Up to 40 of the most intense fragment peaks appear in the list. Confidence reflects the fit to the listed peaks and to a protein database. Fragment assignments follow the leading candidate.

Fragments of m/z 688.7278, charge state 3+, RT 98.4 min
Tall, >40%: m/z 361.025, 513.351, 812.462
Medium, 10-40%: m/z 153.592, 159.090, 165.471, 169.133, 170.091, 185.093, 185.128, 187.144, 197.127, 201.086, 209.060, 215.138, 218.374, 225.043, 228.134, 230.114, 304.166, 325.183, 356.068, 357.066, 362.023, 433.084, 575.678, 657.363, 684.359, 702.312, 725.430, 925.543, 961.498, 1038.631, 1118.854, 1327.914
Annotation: 513.35 = y4+, 725.43 = y6+ +PD, 812.46 = y7+ +S, 925.54 = y8+ +I, 1038.63 = y9+ +L, 215.14 = b2+ +LT, 197.13 = b2-H2O+, 325.18 = b3-H2O+, 187.14 = a2+
Peptide: LTQIAEAVEALISPDPLRK (0.90)
Modifications: none
Formula: C92H158N24O29
Calculated monoisotopic mass: 2063.1627 Da
Mass error: -0.5 ppm
Share of listed intensity explained: 37%
Cleavages seen: 6 of 18
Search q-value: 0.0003
Protein: Type I restriction enzyme endonuclease subunit (NITMOv2_1464, A0A0K2GA96)
Protein positions: 763-781

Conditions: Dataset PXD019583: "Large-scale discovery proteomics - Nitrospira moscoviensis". The sample analysed here came from Nitrospira moscoviensis. Sample details: run type: fraction series; strain: M-1; genome: NZ_CP011801.1; material: cells; medium: NOB mineral salts medium with nitrite; setting: membrane bioreactor, steady state; extract: soluble protein fraction, high pH reversed-phase fractionated; fraction: high pH fraction 7. The sample was digested using trypsin. The peptides were measured on Q Exactive.